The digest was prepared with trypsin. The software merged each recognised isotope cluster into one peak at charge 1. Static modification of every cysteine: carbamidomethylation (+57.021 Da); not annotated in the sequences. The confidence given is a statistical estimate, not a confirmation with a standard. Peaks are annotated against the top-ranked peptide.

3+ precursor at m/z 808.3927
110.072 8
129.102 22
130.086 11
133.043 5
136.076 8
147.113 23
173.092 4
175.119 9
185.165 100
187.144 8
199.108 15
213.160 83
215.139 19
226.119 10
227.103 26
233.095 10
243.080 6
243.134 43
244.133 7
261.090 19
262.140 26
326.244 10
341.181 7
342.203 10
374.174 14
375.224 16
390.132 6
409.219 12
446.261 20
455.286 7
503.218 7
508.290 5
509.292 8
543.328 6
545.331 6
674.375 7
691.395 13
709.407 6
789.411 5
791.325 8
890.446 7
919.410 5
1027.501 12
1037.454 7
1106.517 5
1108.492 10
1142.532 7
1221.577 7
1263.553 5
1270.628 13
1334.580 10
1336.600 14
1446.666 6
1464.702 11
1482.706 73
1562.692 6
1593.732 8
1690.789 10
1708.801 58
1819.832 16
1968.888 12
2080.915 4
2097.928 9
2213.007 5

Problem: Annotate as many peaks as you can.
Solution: 110.072 [imm(H)], 129.102 [y1-H2O], 130.086 [y1-NH3], 147.113 [y1], 185.165 [a2], 199.108 [int. EP-CO], 213.160 [b2], 215.139 [int. IE-CO], 227.103 [int. EP], 233.095 [int. EM-CO], 243.080 [int. EM-H2O], 243.134 [int. IE], 261.090 [int. EM], 262.140 [y2], 326.244 [b3], 341.181 [int. PDK], 342.203 [int. VIE], 374.174 [int. IEM], 375.224 [y3], 390.132 [int. EME], 446.261 [y4], 455.286 [b4], 503.218 [int. IEME], 545.331 [y5], 674.375 [y6], 890.446 [y8], 1027.501 [y9], 1142.532 [y10], 1270.628 [y11], 1464.702 [y13-H2O], 1482.706 [y13], 1593.732 [y14-H2O], 1690.789 [y15-H2O], 1708.801 [y15], 1819.832 [y16-H2O], 1968.888 [y17], 2080.915 [y18-NH3], 2097.928 [y18]

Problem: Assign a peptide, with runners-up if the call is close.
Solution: IVIEMEPEPDKDHTDEVALDK
ID confidence: secure

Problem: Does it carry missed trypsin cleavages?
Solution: 1, namely after K11.

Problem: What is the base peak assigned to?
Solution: m/z 185.165: a2, the first 2 residues (IV), charge 1+, minus CO.

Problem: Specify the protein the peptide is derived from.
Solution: Mucin-17-like (LOC118274404, A0A9R0F5Q2, Spodoptera frugiperda), residues 88 to 108.